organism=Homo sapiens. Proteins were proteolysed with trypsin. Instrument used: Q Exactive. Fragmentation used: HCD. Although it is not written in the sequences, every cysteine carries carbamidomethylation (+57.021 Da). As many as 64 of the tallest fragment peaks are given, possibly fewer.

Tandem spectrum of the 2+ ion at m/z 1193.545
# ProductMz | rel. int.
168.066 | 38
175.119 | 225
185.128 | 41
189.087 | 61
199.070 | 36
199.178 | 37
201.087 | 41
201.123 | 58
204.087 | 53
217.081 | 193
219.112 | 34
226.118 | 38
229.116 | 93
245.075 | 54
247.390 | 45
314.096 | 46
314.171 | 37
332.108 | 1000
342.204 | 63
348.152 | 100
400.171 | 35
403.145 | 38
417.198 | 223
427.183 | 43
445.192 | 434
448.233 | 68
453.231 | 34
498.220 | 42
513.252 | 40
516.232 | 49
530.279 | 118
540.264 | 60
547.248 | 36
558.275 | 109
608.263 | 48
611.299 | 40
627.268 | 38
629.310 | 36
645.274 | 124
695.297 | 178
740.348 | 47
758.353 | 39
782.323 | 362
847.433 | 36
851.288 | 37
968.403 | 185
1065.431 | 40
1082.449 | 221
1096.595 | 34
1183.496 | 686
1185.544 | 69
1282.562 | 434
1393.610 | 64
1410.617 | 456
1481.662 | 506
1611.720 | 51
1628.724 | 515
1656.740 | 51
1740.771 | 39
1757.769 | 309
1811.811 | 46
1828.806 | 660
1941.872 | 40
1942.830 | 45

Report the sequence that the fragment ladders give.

Precursor (2+) at m/z 1193.545: neutral mass 2385.075 Da.

The y ladder begins at 19.018 (water plus a proton) and is read from the C-terminus:
y1 175.119: +156.101 = R
y3 448.233: +273.114 = tentatively C(+57.02) + L/I, or S + W, order unknown
y4 608.263: +160.030 = C(+57.02)
y5 695.297: +87.034 = S
y6 782.323: +87.026 = S
y7 968.403: +186.080 = W
y8 1082.449: +114.046 = N
y9 1183.496: +101.047 = T
y10 1282.562: +99.066 = V
y11 1410.617: +128.055 = Q
y12 1481.662: +71.045 = A
y13 1628.724: +147.062 = F
y14 1757.769: +129.045 = E
y15 1828.806: +71.037 = A
y16 1941.872: +113.066 = L/I
The whole peptide (MH+) lies 444.21 above the last y ion, matching unidentified residues

b series, N-terminal residue first, counted from a proton (1.007):
b2 217.081: +216.074 = tentatively D + T, or E + S, order unknown
b3 332.108: +115.027 = D
b4 445.192: +113.084 = L/I
b5 558.275: +113.083 = L/I
b6 629.310: +71.035 = A
b7 758.353: +129.043 = E

What the steps support is [216.074]DLLAEFAQVTNWSSC[273.114]R; they leave the rest open. L = Leu or Ile.

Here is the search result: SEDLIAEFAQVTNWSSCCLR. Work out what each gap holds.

Gap 216.074 -> SE (216.075)
Gap 273.114 -> C(+57.02)L (273.115)
Total: 2385.073 Da calculated, 2385.075 Da from the precursor.

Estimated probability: 0.99
What each peak is: {"y1": 175.119, "IA internal": 185.128, "a2": 189.087, "b2-18": 199.070, "AE internal": 201.087, "VT internal": 201.123, "b2": 217.081, "FA internal": 219.112, "DL internal": 229.116, "ED internal": 245.075, "b3-18": 314.096, "IAE internal": 314.171, "b3": 332.108, "DLI internal": 342.204, "AEF internal": 348.152, "a4": 417.198, "b4-18": 427.183, "b4": 445.192, "y3": 448.233, "a5": 530.279, "b5-18": 540.264, "b5": 558.275, "y4": 608.263, "b6-18": 611.299, "b6": 629.310, "y5": 695.297, "b7-18": 740.348, "b7": 758.353, "y6": 782.323, "y7": 968.403, "y8-17": 1065.431, "y8": 1082.449, "y9": 1183.496, "y10": 1282.562, "y11": 1410.617, "y12": 1481.662, "y13": 1628.724, "y14": 1757.769, "y15": 1828.806, "y16": 1941.872}